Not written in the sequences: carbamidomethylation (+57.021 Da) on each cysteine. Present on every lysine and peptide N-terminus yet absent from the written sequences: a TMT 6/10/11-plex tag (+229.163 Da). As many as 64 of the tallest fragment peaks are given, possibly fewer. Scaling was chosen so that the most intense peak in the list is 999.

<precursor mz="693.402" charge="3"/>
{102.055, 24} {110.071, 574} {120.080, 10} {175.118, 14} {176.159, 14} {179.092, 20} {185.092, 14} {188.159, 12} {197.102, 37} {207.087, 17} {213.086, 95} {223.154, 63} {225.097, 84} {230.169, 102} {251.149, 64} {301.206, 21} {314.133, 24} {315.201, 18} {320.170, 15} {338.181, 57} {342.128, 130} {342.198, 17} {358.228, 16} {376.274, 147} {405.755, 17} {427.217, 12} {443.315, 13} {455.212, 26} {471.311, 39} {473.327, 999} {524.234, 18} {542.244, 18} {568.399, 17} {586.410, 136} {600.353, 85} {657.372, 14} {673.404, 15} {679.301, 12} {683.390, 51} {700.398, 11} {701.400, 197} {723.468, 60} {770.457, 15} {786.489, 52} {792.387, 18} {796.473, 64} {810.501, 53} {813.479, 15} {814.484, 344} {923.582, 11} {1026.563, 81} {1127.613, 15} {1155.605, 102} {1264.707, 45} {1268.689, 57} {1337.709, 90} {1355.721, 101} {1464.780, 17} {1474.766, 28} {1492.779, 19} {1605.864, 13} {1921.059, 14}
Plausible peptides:
  AGLETLPDELSHLPK - very high, 99%
Modified residues: only the fixed ones | Elemental formula: C88[13C]8H158N20[15N]2O28 | Matched intensity: 95% | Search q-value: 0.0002 | Protein: Gelsolin-like domain-containing protein (NEMVEDRAFT_v1g192951, A7SS67) | Protein positions: 12-26 | Order not shown by the fragments: P7-D8
Fragment ions:
y1: 376.27
y2: 473.33
y3: 586.41
y4: 723.47
y5: 810.50
y5^2: 405.76
y6: 923.58
y9: 1264.71
b1: 301.21
b2: 358.23
b3: 471.31
b4: 600.35
b5: 701.40
b6: 814.48
b8: 1026.56
b9: 1155.61
b10: 1268.69
b11: 1355.72
b12: 1492.78
b13: 1605.86
y3-18: 568.40
b5-18: 683.39
b6-18: 796.47
b11-18: 1337.71
b12-18: 1474.77
a3: 443.32
a5: 673.40
a6: 786.49
a9: 1127.61
a12: 1464.78
int(PD-28): 185.09
int(SH-28): 197.10
int(SH-18): 207.09
int(PD): 213.09
int(HL-28): 223.15
int(SH): 225.10
int(HL): 251.15
int(LSH-18): 320.17
int(LSH): 338.18
int(PDE): 342.13
int(TLPD): 427.22
int(LPDE): 455.21
int(PDELS): 542.24
int(PDELSH): 679.30
imm. E: 102.06
imm. H: 110.07
cleaved tag: 230.17

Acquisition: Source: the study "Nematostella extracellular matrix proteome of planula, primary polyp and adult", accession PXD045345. The biological source of the sample is Nematostella vectensis. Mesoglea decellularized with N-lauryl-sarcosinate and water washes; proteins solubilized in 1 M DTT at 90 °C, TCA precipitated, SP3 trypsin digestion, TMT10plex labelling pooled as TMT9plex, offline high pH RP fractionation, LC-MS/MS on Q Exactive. Experimental condition: material: decellularized mesoglea (extracellular matrix). The proteins were cleaved with trypsin. Run on Q Exactive.